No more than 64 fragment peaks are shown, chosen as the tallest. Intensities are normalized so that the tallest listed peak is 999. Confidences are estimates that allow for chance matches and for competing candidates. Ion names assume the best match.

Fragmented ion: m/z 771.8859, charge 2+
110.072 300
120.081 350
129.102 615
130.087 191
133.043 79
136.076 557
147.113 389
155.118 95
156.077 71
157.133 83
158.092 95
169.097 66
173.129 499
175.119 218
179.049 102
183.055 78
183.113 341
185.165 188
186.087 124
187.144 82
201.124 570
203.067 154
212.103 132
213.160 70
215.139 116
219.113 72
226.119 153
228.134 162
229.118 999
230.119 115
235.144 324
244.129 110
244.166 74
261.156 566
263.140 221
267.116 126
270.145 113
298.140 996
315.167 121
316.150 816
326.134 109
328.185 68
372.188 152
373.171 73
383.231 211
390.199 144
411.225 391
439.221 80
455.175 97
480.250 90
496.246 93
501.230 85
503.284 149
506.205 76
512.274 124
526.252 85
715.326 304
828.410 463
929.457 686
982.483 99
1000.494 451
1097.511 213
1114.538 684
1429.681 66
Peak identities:
mz,ion
147.113,y1 +K
261.156,y2 +N
390.199,y3 +E
503.284,y4 +L
715.326,y6 +N[Ammonia-loss]D
828.410,y7 +L
929.457,y8 +T
1000.494,y9 +A
1114.538,y10 +N
1429.681,y13 +DSL
229.118,b2 +ID
316.150,b3 +S
129.102,y1-H2O
130.087,y1-NH3
244.129,y2-NH3
372.188,y3-H2O
373.171,y3-NH3
982.483,y9-H2O
1097.511,y10-NH3
298.140,b3-H2O
411.225,b4-H2O
526.252,b5-NH3
201.124,a2
158.092,int NA-CO
186.087,int NA
187.144,int TL-CO
203.067,int DS
215.139,int TL
228.134,int LN
315.167,int SLN
326.134,int LN[Ammonia-loss]D
439.221,int LN[Ammonia-loss]DL
455.175,int N[Ammonia-loss]DLE
Proposed sequence: IDSLNATLN[Ammonia-loss]DLENK (confidence 75%)

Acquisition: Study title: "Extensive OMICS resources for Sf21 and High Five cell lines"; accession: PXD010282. The study's record names Spodoptera frugiperda and Trichoplusia ni. Sample conditions: strain: Sf21; material: cells; extract: tryptic peptides, high pH reversed-phase prefractionated; method: MaxQuant Andromeda peak list, HCD FTMS. Proteins were proteolysed with trypsin. Note that fragments of known charge are reported as if singly charged.